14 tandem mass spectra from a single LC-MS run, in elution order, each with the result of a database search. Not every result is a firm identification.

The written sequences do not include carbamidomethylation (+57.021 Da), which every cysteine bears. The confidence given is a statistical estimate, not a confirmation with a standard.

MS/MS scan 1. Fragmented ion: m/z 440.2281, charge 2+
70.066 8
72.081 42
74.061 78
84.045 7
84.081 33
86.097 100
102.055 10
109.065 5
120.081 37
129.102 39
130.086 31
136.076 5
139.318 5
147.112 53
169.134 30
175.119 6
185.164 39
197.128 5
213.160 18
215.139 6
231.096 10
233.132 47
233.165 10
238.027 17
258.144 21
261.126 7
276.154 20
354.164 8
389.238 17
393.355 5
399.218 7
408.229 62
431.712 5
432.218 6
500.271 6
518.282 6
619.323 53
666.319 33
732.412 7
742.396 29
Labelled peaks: no ion series assigned
Proposed peptide: none found

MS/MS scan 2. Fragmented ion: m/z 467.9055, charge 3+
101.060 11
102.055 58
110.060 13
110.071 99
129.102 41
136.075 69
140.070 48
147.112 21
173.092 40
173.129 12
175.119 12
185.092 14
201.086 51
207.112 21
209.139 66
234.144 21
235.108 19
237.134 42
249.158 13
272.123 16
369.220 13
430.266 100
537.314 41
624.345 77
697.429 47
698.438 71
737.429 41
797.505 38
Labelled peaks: no ion series assigned
Proposed peptide: no peptide assigned

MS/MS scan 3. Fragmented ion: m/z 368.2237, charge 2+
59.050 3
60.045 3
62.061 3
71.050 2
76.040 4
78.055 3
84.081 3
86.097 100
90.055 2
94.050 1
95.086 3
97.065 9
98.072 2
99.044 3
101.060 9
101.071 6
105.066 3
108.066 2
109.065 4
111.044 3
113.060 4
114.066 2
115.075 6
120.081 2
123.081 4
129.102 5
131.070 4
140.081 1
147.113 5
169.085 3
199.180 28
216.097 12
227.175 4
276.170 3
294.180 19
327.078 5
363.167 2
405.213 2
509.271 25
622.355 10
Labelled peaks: no ion series assigned
Proposed peptide: no peptide assigned

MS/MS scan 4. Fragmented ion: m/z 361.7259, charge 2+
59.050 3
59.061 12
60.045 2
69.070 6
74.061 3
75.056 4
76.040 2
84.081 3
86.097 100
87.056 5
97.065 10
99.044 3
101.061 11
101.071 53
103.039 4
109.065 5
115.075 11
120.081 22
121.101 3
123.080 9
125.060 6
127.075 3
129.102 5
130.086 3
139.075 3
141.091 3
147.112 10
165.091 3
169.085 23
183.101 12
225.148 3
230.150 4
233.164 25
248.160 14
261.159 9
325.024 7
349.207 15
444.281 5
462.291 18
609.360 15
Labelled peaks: no ion series assigned
Proposed peptide: no peptide assigned

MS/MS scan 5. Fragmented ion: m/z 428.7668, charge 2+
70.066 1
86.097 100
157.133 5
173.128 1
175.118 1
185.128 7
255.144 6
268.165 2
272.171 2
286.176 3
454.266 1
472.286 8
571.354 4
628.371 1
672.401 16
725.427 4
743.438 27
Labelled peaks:
ion	m/z
imm P	70.066
imm L/I	86.097
internal LA-CO	157.133
a2	173.128
y1	175.118
internal LA	185.128
y2-NH3	255.144
y2	272.171
b5-H2O	454.266
b5	472.286
y7-H2O	725.427
y7	743.438
Proposed peptide: LSSLALPR, favoured

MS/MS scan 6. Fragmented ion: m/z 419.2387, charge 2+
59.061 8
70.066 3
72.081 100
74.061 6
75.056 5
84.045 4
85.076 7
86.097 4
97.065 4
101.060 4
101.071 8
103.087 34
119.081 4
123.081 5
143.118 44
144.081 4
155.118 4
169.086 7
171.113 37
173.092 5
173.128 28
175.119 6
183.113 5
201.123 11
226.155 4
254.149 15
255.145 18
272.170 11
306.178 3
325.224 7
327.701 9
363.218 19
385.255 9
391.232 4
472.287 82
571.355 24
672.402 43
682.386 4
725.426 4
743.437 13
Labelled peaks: no ion series assigned
Proposed peptide: no peptide assigned

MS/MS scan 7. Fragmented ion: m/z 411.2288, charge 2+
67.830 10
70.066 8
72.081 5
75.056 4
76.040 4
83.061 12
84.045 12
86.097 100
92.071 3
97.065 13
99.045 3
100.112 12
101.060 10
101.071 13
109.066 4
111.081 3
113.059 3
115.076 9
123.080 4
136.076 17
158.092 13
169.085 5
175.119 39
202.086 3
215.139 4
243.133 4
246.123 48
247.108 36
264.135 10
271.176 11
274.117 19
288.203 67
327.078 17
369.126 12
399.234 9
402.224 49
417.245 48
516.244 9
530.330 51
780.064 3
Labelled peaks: no ion series assigned
Proposed peptide: unassigned

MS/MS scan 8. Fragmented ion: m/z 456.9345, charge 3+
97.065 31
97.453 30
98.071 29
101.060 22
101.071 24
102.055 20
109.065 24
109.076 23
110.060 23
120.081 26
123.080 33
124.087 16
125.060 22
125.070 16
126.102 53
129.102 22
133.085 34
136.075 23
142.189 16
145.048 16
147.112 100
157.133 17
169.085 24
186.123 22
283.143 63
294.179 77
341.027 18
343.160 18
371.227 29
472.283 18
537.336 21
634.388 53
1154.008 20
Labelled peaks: no ion series assigned
Proposed peptide: unidentified

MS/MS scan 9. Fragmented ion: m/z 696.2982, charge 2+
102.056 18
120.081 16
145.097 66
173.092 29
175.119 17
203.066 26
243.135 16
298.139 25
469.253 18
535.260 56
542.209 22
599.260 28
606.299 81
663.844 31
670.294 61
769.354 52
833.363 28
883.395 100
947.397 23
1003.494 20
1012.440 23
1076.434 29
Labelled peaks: no ion series assigned
Proposed peptide: not identified

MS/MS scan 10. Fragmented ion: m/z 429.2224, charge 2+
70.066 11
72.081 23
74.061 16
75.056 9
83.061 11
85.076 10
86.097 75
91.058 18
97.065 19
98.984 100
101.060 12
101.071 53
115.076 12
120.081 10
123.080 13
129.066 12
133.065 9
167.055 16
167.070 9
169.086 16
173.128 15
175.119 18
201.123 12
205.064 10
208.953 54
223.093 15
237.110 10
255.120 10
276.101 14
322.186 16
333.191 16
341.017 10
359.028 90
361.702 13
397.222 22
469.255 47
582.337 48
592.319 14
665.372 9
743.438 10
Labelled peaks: no ion series assigned
Proposed peptide: no peptide assigned

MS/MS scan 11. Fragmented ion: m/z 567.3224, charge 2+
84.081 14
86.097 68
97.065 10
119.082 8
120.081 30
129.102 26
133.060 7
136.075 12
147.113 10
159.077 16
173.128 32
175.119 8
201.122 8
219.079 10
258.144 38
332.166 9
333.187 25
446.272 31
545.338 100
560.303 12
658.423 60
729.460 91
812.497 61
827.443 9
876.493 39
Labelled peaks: no ion series assigned
Proposed peptide: no peptide assigned

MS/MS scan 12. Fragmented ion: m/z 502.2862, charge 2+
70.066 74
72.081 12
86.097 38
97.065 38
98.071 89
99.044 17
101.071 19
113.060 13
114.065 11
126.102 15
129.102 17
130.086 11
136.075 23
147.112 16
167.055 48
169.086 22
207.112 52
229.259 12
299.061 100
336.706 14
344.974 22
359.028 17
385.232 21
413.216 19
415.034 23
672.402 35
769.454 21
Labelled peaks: no ion series assigned
Proposed peptide: not identified

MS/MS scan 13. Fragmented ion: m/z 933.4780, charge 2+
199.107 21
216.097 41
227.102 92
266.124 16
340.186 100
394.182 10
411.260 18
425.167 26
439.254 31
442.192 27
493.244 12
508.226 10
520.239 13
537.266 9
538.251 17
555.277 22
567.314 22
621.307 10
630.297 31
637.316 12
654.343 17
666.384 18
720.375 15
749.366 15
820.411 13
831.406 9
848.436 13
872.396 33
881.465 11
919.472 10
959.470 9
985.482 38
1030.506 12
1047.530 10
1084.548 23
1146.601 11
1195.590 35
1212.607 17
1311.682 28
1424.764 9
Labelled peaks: no ion series assigned
Proposed peptide: no reliable match

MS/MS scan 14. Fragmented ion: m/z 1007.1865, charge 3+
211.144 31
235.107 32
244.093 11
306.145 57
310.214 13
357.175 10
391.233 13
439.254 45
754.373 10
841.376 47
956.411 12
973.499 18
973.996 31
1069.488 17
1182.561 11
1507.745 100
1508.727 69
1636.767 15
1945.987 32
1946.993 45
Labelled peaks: no ion series assigned
Proposed peptide: not identified

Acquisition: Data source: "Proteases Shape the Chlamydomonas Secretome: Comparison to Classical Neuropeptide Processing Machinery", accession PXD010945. Sampled organism(s): Chlamydomonas reinhardtii. Sample conditions: material: soluble secretome of mating gametes; extract: SDS-PAGE gel slice, tryptic digest. Digestion: trypsin. Note that the instrument was Orbitrap Fusion.